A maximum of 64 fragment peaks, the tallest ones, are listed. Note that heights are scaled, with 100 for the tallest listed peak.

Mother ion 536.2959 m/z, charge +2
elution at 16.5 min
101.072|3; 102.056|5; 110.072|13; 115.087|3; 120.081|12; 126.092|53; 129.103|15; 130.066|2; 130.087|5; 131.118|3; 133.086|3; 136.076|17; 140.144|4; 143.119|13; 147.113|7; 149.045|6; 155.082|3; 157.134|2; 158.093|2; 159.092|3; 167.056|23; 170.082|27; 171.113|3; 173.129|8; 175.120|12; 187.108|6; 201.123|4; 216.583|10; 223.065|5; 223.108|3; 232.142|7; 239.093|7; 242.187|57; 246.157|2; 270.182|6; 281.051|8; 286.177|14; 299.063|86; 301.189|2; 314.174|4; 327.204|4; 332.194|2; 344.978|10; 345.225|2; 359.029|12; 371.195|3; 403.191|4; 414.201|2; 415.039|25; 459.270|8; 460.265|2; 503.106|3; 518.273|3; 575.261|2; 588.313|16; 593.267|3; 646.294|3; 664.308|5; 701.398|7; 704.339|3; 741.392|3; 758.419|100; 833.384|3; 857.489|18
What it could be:
1) K[Malonyl]VGIENIGR	99%
Modified residues: malonylation on K1; Chemical formula: C45H78N14O16; Explained intensity: 30%; Backbone bonds with an ion: 8 of 8; Order not shown by the fragments: none
Ion assignments:
758.419 y7
857.489 y8
588.313 y5
286.177 a2
175.120 y1
459.270 y4
701.398 y6
232.142 y2
187.108 a1
270.182 VGI internal
102.056 imm. E
314.174 b2
741.392 y7-NH3
371.195 b3
158.093 y1-NH3
414.201 GIEN internal
345.225 y3

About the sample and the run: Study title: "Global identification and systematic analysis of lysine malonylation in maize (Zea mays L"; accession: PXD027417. The analysed material came from Zea mays. The sample: strain: Qingnong-11; material: young leaves; time: four-leaf stage; setting: greenhouse, 25 °C; extract: anti-malonyllysine antibody enrichment of tryptic peptides. Proteins were proteolysed with trypsin. Fragmentation by HCD; spectra measured on Q Exactive Plus.